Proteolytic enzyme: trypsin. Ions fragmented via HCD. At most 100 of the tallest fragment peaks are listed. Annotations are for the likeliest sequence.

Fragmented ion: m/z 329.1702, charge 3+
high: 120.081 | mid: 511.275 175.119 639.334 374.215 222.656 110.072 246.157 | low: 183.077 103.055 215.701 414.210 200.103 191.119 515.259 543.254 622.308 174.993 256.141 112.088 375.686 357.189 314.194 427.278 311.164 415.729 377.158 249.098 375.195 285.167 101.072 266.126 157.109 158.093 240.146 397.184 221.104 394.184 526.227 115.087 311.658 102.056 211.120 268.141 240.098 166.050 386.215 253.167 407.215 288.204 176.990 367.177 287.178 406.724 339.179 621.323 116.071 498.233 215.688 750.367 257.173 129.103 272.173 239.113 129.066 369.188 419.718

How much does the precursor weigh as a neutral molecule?
984.489 Da, calculated as (m/z − 1.00728) × 3.

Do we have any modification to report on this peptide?
No modification to report.

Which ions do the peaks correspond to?
101.072 (imm. Q) | 110.072 (imm. H) | 112.088 (imm. R-NH3) | 120.081 (imm. F) | 157.109 (y1-H2O) | 158.093 (y1-NH3) | 175.119 (y1) | 191.119 (a2) | 200.103 (int(AQ)) | 246.157 (y2) | 256.141 (y4++) | 266.126 (int(QH)) | 311.658 (y5-NH3++) | 357.189 (y3-NH3) | 374.215 (y3) | 375.686 (y6-NH3++) | 394.184 (int(QQH)) | 419.718 (y7++) | 511.275 (y4) | 622.308 (y5-NH3) | 639.334 (y5) | 750.367 (y6-NH3)

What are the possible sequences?
FAQQHQAR
Assignment confidence: confident